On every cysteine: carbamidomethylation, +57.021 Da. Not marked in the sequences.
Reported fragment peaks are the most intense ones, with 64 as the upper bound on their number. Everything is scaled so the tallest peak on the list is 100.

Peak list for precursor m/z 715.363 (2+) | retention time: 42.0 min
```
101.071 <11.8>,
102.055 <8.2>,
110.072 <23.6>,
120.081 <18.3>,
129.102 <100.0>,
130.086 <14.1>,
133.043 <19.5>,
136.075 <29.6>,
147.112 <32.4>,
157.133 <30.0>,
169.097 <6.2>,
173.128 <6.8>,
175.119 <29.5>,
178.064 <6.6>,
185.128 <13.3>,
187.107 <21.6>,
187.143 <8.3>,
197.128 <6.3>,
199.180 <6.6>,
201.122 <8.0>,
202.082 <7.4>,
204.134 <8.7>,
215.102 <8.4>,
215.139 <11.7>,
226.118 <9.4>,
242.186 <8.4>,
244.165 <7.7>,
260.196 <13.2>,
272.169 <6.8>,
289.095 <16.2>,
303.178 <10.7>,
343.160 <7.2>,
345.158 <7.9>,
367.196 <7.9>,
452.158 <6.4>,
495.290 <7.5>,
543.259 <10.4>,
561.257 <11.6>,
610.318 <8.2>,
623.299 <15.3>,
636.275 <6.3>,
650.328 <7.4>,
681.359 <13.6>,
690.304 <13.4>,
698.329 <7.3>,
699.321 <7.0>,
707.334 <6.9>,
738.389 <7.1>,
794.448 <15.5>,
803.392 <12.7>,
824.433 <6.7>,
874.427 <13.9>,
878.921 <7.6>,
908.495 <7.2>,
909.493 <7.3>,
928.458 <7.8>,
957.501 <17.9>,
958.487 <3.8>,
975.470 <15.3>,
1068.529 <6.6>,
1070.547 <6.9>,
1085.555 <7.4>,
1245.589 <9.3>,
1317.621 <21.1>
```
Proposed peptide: AICQYLADKYGK [99%]
Formula: C64H100N16O19S
Monoisotopic mass: 1428.7071 Da
Protein match: Uncharacterized protein (100114423, A0A7M6UDL5)
Location: 69-80
Taxon: Nasonia vitripennis
Observed mass: 1428.711 Da
Labelled peaks: 147.112 y1+; 204.134 y2+; 367.196 y3+; 495.290 y4+; 610.318 y5+; 681.359 y6+; 957.501 y8+; 1085.555 y9+; 1245.589 y10+; 623.299 y10++; 185.128 b2+; 345.158 b3+; 636.275 b5+; 129.102 y1-H2O+; 130.086 y1-NH3+; 187.107 y2-NH3+; 1068.529 y9-NH3+; 157.133 a2+; 452.158 internal-CQY; 101.071 imm Q; 133.043 imm C(cam); 136.075 imm Y

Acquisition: Derived from Nasonia vitripennis. The enzyme used for digestion was trypsin. Instrument = Q Exactive HF.